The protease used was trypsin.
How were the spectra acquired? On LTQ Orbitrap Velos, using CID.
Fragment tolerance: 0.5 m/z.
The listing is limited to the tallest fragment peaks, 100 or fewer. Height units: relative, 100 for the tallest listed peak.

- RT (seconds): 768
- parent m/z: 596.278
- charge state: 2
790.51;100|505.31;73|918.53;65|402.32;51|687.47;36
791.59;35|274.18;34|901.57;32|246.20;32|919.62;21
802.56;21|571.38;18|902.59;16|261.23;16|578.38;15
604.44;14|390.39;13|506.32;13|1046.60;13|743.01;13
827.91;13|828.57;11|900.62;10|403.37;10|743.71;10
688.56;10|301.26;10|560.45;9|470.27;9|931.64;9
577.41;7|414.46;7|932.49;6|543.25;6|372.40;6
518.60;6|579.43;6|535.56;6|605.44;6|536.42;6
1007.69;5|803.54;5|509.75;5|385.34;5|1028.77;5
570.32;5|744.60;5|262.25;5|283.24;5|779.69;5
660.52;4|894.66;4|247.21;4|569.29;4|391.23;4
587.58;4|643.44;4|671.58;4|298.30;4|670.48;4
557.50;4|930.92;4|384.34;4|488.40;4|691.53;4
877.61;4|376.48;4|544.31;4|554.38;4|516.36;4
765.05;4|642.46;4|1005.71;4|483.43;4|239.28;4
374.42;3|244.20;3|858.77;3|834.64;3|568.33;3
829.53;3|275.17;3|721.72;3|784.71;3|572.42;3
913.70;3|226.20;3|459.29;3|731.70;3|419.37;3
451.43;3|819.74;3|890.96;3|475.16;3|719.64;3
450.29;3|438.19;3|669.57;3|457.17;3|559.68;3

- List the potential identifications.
  1. C[Carbamidomethyl]LQWVDENK | 99%

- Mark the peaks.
  261.23: y2 | 390.39: y3 | 505.31: y4 | 604.44: y5 | 790.51: y6 | 918.53: y7 | 274.18: b2 | 402.32: b3 | 687.47: b5 | 802.56: b6 | 931.64: b7 | 900.62: y7-H2O | 901.57: y7-NH3 | 384.34: b3-H2O | 385.34: b3-NH3 | 571.38: b4-NH3 | 670.48: b5-NH3 | 246.20: a2 | 391.23: y3 iso1 | 403.37: b3 iso1 | 506.32: y4 iso1 | 572.42: b4-NH3 iso1 | 605.44: y5 iso1 | 688.56: b5 iso1 | 791.59: y6 iso1 | 803.54: b6 iso1 | 902.59: y7-NH3 iso1 | 919.62: y7 iso1 | 932.49: b7 iso1

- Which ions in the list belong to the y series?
  y2, y3, y4, y5, y6 and y7.